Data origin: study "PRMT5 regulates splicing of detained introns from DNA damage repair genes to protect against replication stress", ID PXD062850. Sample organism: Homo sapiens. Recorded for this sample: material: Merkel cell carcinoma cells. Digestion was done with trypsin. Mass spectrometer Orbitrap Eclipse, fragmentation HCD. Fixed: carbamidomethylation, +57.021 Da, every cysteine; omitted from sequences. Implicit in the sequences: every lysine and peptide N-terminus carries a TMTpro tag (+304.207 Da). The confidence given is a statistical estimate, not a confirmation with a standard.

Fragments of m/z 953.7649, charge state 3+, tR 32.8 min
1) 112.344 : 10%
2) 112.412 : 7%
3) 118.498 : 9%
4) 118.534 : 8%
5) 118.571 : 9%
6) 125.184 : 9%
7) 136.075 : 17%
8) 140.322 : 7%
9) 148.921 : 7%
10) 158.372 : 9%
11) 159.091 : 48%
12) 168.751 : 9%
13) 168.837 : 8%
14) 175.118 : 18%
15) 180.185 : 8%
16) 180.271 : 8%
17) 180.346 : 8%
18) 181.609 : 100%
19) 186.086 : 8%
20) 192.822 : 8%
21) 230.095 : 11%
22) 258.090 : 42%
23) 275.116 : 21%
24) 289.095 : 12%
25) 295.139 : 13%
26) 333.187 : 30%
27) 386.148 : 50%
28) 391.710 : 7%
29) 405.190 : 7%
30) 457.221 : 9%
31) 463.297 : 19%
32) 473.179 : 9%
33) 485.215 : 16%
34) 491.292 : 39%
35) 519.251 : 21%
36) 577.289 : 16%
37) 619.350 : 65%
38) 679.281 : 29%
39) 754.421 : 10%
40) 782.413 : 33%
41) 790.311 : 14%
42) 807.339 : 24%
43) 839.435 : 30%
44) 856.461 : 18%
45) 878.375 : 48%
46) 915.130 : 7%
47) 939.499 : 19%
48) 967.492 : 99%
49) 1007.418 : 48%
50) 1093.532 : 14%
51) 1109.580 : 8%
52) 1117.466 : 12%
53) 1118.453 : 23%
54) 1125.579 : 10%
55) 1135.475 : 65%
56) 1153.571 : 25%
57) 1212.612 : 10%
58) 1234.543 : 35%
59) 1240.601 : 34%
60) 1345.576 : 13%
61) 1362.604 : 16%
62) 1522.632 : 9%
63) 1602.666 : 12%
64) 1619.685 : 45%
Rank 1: WQYGQWSPCQVQEAQCGEGTR, probability 99%
Mods: only the fixed ones; Elemental formula: C116[13C]7H180N34[15N]2O39S2; Monoisotopic mass: 2858.2825 Da; Precursor mass error: -3.4 ppm; Matched intensity: 76%; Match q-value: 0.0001
Matched peaks:
1) 112.344 : 10% [none]
2) 112.412 : 7% [none]
3) 118.498 : 9% [none]
4) 118.534 : 8% [none]
5) 118.571 : 9% [none]
6) 125.184 : 9% [none]
7) 136.075 : 17% [imm(Y)]
8) 140.322 : 7% [none]
9) 148.921 : 7% [none]
10) 158.372 : 9% [none]
11) 159.091 : 48% [imm(W)]
12) 168.751 : 9% [none]
13) 168.837 : 8% [none]
14) 175.118 : 18% [y1+]
15) 180.185 : 8% [none]
16) 180.271 : 8% [none]
17) 180.346 : 8% [none]
18) 181.609 : 100% [none]
19) 186.086 : 8% [int(GQ)]
20) 192.822 : 8% [none]
21) 230.095 : 11% [int(PC-CO)]
22) 258.090 : 42% [int(PC)]
23) 275.116 : 21% [none]
24) 289.095 : 12% [int(CQ)]
25) 295.139 : 13% [none]
26) 333.187 : 30% [y3+]
27) 386.148 : 50% [int(PCQ)]
28) 391.710 : 7% [none]
29) 405.190 : 7% [none]
30) 457.221 : 9% [none]
31) 463.297 : 19% [a1+]
32) 473.179 : 9% [int(SPCQ)]
33) 485.215 : 16% [int(PCQV)]
34) 491.292 : 39% [b1+]
35) 519.251 : 21% [y5+]
36) 577.289 : 16% [none]
37) 619.350 : 65% [b2+]
38) 679.281 : 29% [y6+]
39) 754.421 : 10% [a3+]
40) 782.413 : 33% [b3+]
41) 790.311 : 14% [y7-NH3+]
42) 807.339 : 24% [y7+]
43) 839.435 : 30% [b4+]
44) 856.461 : 18% [none]
45) 878.375 : 48% [y8+]
46) 915.130 : 7% [none]
47) 939.499 : 19% [a5+]
48) 967.492 : 99% [b5+]
49) 1007.418 : 48% [y9+]
50) 1093.532 : 14% [none]
51) 1109.580 : 8% [none]
52) 1117.466 : 12% [y10-H2O+]
53) 1118.453 : 23% [y10-NH3+]
54) 1125.579 : 10% [a6+]
55) 1135.475 : 65% [y10+]
56) 1153.571 : 25% [b6+]
57) 1212.612 : 10% [a7+]
58) 1234.543 : 35% [y11+]
59) 1240.601 : 34% [b7+]
60) 1345.576 : 13% [y12-NH3+]
61) 1362.604 : 16% [y12+]
62) 1522.632 : 9% [y13+]
63) 1602.666 : 12% [y14-NH3+]
64) 1619.685 : 45% [y14+]